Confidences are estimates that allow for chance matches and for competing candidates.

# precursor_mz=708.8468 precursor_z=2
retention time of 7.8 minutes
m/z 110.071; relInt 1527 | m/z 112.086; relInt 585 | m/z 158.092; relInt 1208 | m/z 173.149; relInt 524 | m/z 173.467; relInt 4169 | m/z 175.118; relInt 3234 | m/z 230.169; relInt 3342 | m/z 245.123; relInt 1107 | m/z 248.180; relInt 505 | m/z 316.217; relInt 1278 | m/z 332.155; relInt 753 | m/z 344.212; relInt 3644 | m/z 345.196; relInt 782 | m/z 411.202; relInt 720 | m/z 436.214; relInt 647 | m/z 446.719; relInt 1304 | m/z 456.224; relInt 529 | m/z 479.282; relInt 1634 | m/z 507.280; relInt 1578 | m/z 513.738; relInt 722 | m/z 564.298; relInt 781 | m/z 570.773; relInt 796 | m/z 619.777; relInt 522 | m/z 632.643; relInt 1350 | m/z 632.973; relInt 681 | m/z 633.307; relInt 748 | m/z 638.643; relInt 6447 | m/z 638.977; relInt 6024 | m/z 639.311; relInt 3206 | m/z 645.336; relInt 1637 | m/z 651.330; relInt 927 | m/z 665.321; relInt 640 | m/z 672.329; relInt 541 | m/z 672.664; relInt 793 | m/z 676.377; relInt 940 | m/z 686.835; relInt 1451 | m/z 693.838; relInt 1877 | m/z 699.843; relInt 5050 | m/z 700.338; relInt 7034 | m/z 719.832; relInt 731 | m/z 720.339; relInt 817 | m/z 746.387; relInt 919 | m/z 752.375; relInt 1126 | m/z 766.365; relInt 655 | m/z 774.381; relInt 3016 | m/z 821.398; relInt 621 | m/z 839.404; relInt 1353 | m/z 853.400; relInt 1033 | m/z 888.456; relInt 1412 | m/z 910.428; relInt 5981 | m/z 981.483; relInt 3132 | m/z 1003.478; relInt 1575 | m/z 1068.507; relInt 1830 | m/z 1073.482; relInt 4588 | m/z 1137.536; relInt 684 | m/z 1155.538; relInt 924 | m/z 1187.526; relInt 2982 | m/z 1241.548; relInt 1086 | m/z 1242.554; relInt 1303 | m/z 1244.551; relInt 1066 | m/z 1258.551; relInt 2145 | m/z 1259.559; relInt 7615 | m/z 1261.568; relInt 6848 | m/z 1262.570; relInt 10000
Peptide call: (tmt)-NYGSTSAASSSR - very strong
PTMs: a TMT 6/10/11-plex tag on the N-terminus; Formula: C54[13C]4H94N17[15N]O23; Monoisotopic mass: 1415.6844 Da; Error: -3.8 ppm; Bonds covered: 10 of 11; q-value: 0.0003; Protein's organism: Chaetomium thermophilum; Neutral mass: 1415.679 Da; Order not fixed by the main ion series: none
Fragment ions: 112.09: R-NH3 immonium; 158.09: y1-NH3; 175.12: y1; 230.17: cleaved tag; 245.12: y2-NH3; 316.22: a1; 332.16: y3-NH3; 344.21: b1; 436.21: y4; 479.28: a2; 507.28: b2; 564.30: b3; 651.33: b4; 665.32: y7; 699.84: parent-H2O^2; 700.34: parent-NH3^2; 752.38: b5; 766.37: y8; 821.40: b6-H2O; 839.40: b6; 853.40: y9; 910.43: y10; 981.48: b8; 1068.51: b9; 1073.48: y11; 1137.54: b10-H2O; 1155.54: b10

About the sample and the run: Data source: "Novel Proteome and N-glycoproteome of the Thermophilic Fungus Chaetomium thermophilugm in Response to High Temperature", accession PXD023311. Source organism: Thermochaetoides thermophila. The sample: strain: CGMCC 3.17990; material: mycelium; medium: CCM medium; time: 3 days growth; temperature: 30, 50 and 55 °C mixed in one TMT set; fraction: 6. Digested with trypsin. MS2 spectra: HCD, acquired on Q Exactive Plus.